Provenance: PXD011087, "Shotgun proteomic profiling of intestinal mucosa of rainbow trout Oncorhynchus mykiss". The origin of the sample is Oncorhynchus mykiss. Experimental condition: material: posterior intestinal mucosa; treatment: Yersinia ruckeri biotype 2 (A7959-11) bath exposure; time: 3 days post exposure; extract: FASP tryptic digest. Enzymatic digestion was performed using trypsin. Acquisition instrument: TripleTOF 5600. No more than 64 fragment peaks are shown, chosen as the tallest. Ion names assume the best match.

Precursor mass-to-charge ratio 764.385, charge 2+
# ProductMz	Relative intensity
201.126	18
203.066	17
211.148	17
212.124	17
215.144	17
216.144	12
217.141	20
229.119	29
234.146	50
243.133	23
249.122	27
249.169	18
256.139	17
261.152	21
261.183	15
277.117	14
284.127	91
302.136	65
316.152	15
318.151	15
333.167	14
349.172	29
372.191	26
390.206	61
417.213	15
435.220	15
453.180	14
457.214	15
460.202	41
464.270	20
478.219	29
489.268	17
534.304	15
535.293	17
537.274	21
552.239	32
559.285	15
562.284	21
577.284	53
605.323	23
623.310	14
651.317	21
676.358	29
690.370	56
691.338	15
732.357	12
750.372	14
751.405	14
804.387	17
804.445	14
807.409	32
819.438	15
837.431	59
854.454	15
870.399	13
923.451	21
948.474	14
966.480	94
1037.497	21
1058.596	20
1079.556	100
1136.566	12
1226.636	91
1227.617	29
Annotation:
m/z 234.146: y2+ +SK
m/z 349.172: y3+ +D
m/z 478.219: y4+ +E
m/z 577.284: y5+ +V
m/z 690.370: y6+ +L
m/z 837.431: y7+ +F
m/z 966.480: y8+ +E
m/z 1079.556: y9+ +I
m/z 1226.636: y10+ +F
m/z 203.066: b2+ +DS
m/z 302.136: b3+ +V
m/z 562.284: b5+ +FI
m/z 691.338: b6+ +E
m/z 460.202: y4-H2O+
m/z 819.438: y7-H2O+
m/z 948.474: y8-H2O+
m/z 284.127: b3-H2O+
m/z 229.119: VE internal
m/z 243.133: IE internal
m/z 249.122: EF-CO internal
m/z 277.117: EF internal
m/z 372.191: FIE-H2O internal
m/z 390.206: FIE internal
m/z 489.268: VFIE internal
m/z 537.274: FIEF internal
Best match: DSVFIEFLVEDSK
Confidence: 99%
Elemental formula: C70H106N14O24 | Intensity explained: 60% | Bond coverage: 10 of 12 | Measured neutral mass: 1526.755 Da | Order not shown by the fragments: D1-S2, S12-K13
Another precursor seems to contribute: GYPISTYIEMVNDGAESAVFK [z=3] - y7+ 751.405, y9+ 923.451, y10+ 1037.497, y11+ 1136.566